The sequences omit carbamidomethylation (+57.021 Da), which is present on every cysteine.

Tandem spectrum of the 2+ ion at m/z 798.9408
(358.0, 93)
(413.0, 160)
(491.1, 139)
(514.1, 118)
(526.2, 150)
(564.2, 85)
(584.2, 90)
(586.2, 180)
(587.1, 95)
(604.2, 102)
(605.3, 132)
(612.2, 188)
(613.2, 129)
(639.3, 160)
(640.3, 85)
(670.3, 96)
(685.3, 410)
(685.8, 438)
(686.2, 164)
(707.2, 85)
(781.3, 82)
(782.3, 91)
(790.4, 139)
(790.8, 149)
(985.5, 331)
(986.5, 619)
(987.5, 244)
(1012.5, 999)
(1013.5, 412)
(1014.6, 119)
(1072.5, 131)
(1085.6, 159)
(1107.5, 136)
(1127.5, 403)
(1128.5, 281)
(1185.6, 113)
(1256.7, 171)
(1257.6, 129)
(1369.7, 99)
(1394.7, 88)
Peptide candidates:
1) ALEGAAVGQPVLWTGK, 90%
PTMs: none
Explained intensity: 19%
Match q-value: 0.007
Observed mass: 1595.867 Da
Identified fragments: 491.1: y4, 584.2: a7, 586.2: y5-H2O, 604.2: y5, 612.2: b7, 685.3: y6-H2O, 782.3: y7-H2O, 985.5: y9

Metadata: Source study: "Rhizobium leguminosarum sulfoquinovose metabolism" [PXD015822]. The sample originates from Rhizobium cf. leguminosarum. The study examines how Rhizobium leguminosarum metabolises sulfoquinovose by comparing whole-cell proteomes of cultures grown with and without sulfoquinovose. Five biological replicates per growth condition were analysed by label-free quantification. Experimental condition: material: whole cell lysate; treatment: sulfoquinovose. The peptides result from digestion with trypsin. Instrument and fragmentation method: LTQ Orbitrap Elite, CID. Fragment tolerance: 0.5 m/z.